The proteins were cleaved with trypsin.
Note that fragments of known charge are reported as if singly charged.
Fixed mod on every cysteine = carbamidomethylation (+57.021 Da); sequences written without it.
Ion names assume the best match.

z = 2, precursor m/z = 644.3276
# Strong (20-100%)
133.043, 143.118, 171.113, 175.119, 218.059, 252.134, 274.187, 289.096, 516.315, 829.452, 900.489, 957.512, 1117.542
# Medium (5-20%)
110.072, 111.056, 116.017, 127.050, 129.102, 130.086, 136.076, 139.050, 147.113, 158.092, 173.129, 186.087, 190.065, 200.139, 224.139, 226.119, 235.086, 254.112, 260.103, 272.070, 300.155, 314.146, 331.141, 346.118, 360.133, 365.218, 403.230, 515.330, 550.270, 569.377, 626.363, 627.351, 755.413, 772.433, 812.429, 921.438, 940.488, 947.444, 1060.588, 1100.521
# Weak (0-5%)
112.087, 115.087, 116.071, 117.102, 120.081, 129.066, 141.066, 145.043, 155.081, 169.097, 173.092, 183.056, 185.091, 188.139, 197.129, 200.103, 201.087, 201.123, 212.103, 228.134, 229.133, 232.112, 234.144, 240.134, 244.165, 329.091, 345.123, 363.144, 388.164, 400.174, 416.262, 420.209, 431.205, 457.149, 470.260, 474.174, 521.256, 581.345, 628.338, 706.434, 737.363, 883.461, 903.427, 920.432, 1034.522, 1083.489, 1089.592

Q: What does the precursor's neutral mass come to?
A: 1286.641 Da. Working: subtract the proton mass 1.00728 from the m/z, then multiply by 2.

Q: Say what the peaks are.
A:
175.12  y1+ +R
274.19  y2+ +V
403.23  y3+ +E
516.32  y4+ +L
772.43  y6+ +QQ
829.45  y7+ +G
900.49  y8+ +A
957.51  y9+ +G
1117.54  y10+ +C
171.11  b2+ +AV
331.14  b3+ +C
388.16  b4+ +G
158.09  y1-NH3+
626.36  y5-H2O+
627.35  y5-NH3+
812.43  y7-NH3+
883.46  y8-NH3+
940.49  y9-NH3+
1100.52  y10-NH3+
550.27  y10-H2O++
143.12  a2+
129.07  internal GA
186.09  internal GQ
190.07  internal CG-CO
218.06  internal CG
289.10  internal CGA
314.15  internal GQQ
346.12  internal CGAG
470.26  internal QLEV
112.09  Imm-R-NH3
133.04  Imm-C(cam)

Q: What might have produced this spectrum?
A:
* AVCGAGQQLEVR (prob. 0.99)

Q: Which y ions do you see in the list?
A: y1, y2, y3, y4, y6, y7, y8, y9 and y10.